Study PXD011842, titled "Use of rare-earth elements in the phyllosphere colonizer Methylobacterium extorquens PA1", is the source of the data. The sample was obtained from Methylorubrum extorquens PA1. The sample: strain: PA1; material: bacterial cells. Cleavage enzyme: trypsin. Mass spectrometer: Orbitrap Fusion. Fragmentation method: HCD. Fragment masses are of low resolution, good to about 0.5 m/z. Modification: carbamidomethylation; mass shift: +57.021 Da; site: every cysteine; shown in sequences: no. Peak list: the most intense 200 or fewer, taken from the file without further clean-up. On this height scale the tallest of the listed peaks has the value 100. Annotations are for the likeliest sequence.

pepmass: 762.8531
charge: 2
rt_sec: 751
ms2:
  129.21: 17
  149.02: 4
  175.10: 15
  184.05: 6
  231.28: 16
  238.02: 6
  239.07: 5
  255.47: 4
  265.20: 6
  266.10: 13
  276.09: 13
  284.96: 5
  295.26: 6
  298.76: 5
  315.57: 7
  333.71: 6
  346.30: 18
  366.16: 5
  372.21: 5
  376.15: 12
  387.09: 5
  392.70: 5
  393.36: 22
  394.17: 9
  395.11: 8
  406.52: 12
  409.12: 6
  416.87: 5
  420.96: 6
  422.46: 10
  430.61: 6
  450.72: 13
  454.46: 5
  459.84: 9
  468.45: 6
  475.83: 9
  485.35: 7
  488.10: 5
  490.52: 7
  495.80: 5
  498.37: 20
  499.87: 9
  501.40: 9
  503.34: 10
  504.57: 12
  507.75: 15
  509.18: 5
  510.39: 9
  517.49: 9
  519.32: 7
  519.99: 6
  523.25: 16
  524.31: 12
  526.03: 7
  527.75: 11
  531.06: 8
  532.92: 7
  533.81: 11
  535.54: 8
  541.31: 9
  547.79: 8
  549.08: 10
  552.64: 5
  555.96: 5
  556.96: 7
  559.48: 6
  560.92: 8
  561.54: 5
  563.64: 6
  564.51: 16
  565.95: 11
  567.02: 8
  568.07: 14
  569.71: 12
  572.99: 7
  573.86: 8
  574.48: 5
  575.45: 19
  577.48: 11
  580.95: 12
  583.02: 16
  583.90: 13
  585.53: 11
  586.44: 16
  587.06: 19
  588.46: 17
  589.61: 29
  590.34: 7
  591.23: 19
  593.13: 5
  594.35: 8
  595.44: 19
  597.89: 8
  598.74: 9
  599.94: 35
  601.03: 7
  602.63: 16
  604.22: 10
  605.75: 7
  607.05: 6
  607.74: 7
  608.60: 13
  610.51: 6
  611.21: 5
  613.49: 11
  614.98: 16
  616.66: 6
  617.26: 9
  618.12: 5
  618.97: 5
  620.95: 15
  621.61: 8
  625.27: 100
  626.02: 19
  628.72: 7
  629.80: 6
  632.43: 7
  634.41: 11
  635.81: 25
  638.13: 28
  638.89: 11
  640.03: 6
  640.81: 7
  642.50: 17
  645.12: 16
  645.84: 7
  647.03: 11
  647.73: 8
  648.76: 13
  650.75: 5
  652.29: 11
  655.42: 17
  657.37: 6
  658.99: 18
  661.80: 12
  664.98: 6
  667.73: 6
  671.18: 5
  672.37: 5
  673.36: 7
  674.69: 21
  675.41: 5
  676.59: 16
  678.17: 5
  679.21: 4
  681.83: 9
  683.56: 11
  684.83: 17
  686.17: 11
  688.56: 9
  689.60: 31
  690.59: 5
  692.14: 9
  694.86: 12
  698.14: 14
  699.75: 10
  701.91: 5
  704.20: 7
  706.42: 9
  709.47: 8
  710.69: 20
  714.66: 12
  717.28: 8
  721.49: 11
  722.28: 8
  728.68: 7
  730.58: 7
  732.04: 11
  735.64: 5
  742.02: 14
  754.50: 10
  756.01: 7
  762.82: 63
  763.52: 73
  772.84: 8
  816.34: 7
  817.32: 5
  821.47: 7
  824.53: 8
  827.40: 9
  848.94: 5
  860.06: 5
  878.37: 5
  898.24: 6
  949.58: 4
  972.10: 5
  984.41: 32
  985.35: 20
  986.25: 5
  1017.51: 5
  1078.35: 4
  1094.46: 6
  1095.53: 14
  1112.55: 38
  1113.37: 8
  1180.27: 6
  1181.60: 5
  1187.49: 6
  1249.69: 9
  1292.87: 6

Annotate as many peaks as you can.
625.27 = y10^2 | 1112.55 = y9 | 984.41 = y8 | 689.60 = y11^2 | 985.35 = y8 M+1 | 346.30 = y3 | 523.25 = b4-H2O | 175.10 = y1 | 276.09 = b2 | 1249.69 = y10 | 541.31 = b4 | 1113.37 = y9 M+1 | 709.47 = y6 | 824.53 = y7 | 673.36 = a5 | 816.34 = b6

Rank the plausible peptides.
FKHQCDVTYGNR
Confidence: 98%

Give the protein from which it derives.
Radical SAM core domain-containing protein (TK0001_1463, A0A2N9AL29), residues 425 to 436 (other genes whose proteins hold it: 1).

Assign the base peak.
That peak, m/z 625.27, is y10^2: the last 10 residues (HQCDVTYGNR), charge 2+.

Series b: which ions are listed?
b2, b4 and b6.

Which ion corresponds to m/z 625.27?
The identity of the m/z 625.27 peak is y10^2: the last 10 residues (HQCDVTYGNR), charge 2+.